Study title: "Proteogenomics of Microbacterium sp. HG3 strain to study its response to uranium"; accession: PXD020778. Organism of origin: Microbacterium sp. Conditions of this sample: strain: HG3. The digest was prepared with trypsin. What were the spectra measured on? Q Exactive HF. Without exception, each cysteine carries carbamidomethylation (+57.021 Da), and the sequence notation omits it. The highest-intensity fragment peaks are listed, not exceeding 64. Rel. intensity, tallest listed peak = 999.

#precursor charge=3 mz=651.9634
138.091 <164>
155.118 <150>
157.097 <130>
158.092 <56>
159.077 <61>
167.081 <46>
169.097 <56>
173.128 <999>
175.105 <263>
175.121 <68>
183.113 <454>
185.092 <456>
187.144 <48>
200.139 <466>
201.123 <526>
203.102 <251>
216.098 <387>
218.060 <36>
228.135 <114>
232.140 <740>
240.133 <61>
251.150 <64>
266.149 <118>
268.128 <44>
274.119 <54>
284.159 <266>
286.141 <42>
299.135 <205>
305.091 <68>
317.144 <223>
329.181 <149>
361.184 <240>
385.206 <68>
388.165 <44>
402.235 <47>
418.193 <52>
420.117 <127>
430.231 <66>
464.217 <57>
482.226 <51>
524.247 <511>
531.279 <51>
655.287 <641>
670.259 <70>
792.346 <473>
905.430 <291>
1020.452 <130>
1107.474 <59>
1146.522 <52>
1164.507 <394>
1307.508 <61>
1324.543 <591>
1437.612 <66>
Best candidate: VTTTNICGSDLHMYEGR
Match confidence: 99%
Share of listed intensity explained: 86%; Backbone bonds with an ion: 12 of 16; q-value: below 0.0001; Neutral mass: 1952.868 Da; Residues the ladder does not order: V1-T2, T3-N5, G8-S9
Assignments:
- y1 +R, 175.121
- y2 +G, 232.140
- y3 +E, 361.184
- y4 +Y, 524.247
- y5 +M, 655.287
- y6 +H, 792.346
- y7 +L, 905.430
- y8 +D, 1020.452
- y10 +GS, 1164.507
- y11 +C, 1324.543
- y12 +I, 1437.612
- b2 +VT, 201.123
- y1-NH3, 158.092
- y6-NH3++, 388.165
- y11-NH3, 1307.508
- b2-H2O, 183.113
- b3-H2O, 284.159
- b4-H2O, 385.206
- a2, 173.128
- internal TT-H2O, 185.092
- internal NI-CO, 200.139
- internal TT, 203.102
- internal TN, 216.098
- internal CG, 218.060
- internal NI, 228.135
- internal LH, 251.150
- internal IC, 274.119
- internal TTN-H2O, 299.135
- internal CGS, 305.091
- internal TTN, 317.144
- internal TNI, 329.181
- internal TTTN, 418.193
- internal CGSD, 420.117
- internal TTNI, 430.231